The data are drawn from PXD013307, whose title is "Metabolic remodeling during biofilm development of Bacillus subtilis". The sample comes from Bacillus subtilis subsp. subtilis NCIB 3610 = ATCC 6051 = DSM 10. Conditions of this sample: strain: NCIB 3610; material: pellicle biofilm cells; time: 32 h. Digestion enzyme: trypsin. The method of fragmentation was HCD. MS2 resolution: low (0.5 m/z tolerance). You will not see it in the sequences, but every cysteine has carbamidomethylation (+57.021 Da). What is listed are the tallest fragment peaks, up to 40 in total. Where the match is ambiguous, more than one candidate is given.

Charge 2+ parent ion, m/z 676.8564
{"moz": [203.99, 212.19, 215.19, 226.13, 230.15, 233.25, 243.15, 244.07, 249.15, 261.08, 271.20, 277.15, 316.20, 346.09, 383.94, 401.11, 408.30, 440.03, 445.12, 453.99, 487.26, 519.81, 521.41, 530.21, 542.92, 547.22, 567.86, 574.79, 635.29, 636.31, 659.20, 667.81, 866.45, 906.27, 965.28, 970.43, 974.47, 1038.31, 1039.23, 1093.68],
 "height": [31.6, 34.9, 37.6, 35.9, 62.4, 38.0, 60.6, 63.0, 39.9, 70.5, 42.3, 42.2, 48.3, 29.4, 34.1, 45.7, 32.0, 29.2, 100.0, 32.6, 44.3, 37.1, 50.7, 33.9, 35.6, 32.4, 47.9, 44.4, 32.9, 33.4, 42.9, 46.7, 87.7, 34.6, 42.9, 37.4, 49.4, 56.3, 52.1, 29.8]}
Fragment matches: y_2 +NK (261.08), y_3 +F (408.30), y_4 +L (521.41), y_5 +D (636.31), y_7 +TE (866.45), y_9 +KV (1093.68), b_5 (487.26), y_2-18 (243.15), precursor-18(2+) (667.81)
Proposed peptides: {"SATKVTEDLFNK": "confident"}
Modified residues: none
Chemical formula: C59H97N15O21
Monoisotopic mass: 1351.6983 Da
Error: -0.1 ppm
Backbone bonds with an ion: 6 of 11